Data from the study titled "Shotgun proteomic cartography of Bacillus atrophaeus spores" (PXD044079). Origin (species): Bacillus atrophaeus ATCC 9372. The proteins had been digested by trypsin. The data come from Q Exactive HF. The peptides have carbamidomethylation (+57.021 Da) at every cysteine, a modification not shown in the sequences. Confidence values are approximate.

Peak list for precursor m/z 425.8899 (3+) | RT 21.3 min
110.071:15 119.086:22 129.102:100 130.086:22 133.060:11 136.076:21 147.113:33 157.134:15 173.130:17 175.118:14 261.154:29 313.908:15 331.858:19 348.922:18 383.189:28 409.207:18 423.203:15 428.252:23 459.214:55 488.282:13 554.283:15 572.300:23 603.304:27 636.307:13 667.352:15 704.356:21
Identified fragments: 129.10 y1-H2O, 130.09 y1-NH3, 147.11 y1, 261.15 y2, 383.19 y11+++, 459.21 b5, 488.28 y4, 554.28 b6-H2O, 572.30 b6, 603.30 y5, 704.36 y6
Peptide call: KGSGELTDQVNK
Confidence: very high
Modified residues: none; Elemental formula: C52H90N16O21; Calculated mass: 1274.6466 Da; Precursor mass error: +1.0 ppm; Cleavages seen: 7 of 11; Protein: Cystine ABC transporter (Substrate-binding lipoprotein) (BATR1942_20480, A0ABM5M4V6); Protein's organism: Bacillus atrophaeus; Neutral mass: 1274.648 Da